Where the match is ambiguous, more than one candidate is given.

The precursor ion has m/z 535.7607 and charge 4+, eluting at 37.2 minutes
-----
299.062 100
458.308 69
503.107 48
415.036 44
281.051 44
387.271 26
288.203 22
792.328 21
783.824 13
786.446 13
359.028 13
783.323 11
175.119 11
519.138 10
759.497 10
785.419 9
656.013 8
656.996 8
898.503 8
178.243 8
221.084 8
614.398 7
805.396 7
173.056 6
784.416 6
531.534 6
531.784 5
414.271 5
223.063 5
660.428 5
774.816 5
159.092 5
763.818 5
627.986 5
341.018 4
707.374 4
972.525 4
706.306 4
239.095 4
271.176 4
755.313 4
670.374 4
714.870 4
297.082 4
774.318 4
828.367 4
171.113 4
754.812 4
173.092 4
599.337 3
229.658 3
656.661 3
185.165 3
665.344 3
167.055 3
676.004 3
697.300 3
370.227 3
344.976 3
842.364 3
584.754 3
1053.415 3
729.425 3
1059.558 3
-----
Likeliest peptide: DGSTAVHFEHSWGDGVAVLR
Confidence: 99%
Modified residues: none | Mass error: +0.2 ppm | Intensity explained: 39% | Bond coverage: 12 of 19 | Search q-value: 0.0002 | Observed mass: 2139.014 Da | Stretches of unproven order: D1-G2, S3-V6, H7-H10
Peak labels:
458.308 y4
387.271 y3
288.203 y2
792.328 b15(2+)
783.824 b15-18(2+) isotope
786.446 y8
783.323 b15-18(2+)
175.119 y1
656.996 y18(3+) isotope
614.398 y6
805.396 y14(2+)
173.056 b2
159.092 Imm-W
763.818 b14(2+)
972.525 y9
706.306 b13(2+)
271.176 y2-17
755.313 b14-18(2+) isotope
754.812 b14-18(2+)
229.658 y4(2+)
656.661 y18(3+)
697.300 b13-18(2+)
584.754 b11(2+)
729.425 y7
1059.558 y10

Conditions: The sample analysed here came from Homo sapiens. Protease: trypsin. Mass spectrometer: Orbitrap Fusion Lumos. Fragmentation method: HCD.